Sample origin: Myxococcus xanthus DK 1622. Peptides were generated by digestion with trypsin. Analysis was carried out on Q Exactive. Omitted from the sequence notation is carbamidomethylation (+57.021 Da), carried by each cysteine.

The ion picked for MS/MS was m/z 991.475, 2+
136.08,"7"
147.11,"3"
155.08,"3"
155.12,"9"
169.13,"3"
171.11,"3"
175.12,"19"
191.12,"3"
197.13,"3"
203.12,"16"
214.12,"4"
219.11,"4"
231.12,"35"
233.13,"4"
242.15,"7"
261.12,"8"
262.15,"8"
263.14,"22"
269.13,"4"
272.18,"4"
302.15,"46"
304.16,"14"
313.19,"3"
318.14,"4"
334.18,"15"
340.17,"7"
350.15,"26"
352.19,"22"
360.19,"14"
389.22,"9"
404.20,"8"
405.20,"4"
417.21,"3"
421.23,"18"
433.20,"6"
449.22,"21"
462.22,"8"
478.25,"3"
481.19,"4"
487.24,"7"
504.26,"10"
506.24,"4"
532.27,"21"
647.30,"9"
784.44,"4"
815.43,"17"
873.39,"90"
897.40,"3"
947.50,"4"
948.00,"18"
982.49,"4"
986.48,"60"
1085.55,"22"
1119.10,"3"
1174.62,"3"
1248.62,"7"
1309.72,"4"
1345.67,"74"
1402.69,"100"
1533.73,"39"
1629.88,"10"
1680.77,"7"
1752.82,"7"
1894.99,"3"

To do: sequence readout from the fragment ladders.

Precursor at m/z 991.475 and 2+, hence neutral mass 1980.935 Da.

Take water plus a proton (19.018) as the start and read the y series from the C-terminus:
y1 175.12: +156.10 = R
y2 304.16: +129.04 = E
y3 433.20: +129.04 = E
y4 532.27: +99.07 = V
y5 647.30: +115.03 = D
y7 873.39: +226.09 = a gap, perhaps E + P
y8 986.48: +113.09 = L/I
y9 1085.55: +99.07 = V
y10 1248.62: +163.07 = Y
y11 1345.67: +97.05 = P
y12 1402.69: +57.02 = G
y13 1533.73: +131.04 = M
What remains between the final y ion and the whole peptide (MH+)? 448.21 = a gap of unknown composition

From a start of one proton (1.007), the b ions read from the N-terminal end:
b2 231.12: +230.11 = a gap, perhaps M + V
b3 302.15: +71.03 = A
b4 449.22: +147.07 = F
b? 897.40: +448.18 = a gap of unknown composition

Result: [230.11]AFMGPYVL[226.09]DVEER, incomplete where a mass is shown. Mass does not tell L from I, so L stands for either.

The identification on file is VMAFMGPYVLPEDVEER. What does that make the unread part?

VM weighs 230.109, for the gap of 230.11.
PE weighs 226.095, for the gap of 226.09.
The whole peptide comes to 1980.933 Da, against 1980.935 measured.

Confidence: secure, 99%
Annotated peaks:
mz,ion
1402.69,y12
873.39,y7
1345.67,y11
986.48,y8
302.15,b3
1533.73,y13
231.12,b2
350.15,int. MAF
1085.55,y9
263.14,int. YV
532.27,y4
449.22,b4
175.12,y1
421.23,a4
203.12,a2
304.16,y2
360.19,int. PYV
647.30,y5
261.12,int. PY
1248.62,y10
136.08,imm(Y)
433.20,y3
233.13,int. PY-CO
481.19,int. MAFM
318.14,int. GPY
219.11,int. AF
897.40,b8
155.08,int. GP
191.12,int. AF-CO
417.21,int. GPYV